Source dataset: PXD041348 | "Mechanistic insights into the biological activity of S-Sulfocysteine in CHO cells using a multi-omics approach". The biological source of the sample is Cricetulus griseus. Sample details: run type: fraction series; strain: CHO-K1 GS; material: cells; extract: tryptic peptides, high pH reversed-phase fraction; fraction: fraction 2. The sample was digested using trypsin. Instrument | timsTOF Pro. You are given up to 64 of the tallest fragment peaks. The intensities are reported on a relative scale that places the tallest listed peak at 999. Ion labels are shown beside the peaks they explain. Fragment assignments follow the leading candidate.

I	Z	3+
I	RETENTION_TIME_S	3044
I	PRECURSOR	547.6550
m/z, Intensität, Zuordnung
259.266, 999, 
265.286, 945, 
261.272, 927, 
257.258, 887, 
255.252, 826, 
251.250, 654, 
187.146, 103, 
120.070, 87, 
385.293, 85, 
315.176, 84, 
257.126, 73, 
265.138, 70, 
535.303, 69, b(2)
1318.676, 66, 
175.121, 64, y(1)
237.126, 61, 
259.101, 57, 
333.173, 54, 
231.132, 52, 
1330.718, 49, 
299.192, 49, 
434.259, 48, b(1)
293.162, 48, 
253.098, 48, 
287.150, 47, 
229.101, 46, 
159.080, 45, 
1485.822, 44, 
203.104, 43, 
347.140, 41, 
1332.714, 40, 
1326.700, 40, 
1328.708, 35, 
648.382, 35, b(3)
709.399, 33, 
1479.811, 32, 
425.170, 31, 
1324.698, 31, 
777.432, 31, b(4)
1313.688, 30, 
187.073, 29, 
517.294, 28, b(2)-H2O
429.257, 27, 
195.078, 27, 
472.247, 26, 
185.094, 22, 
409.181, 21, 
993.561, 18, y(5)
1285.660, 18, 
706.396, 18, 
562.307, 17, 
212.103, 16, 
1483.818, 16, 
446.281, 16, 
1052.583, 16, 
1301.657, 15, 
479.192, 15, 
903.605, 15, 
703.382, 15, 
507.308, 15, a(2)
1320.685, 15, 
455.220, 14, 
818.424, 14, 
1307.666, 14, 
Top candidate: (tmtpro)-ETIEQEK(tmtpro)R, probability 0.90
Calculated mass: 1639.9390 Da
Precursor error: +2.5 ppm
Share of listed intensity explained: 4%
Bond coverage: 5 of 7
Protein's organism: Cricetulus griseus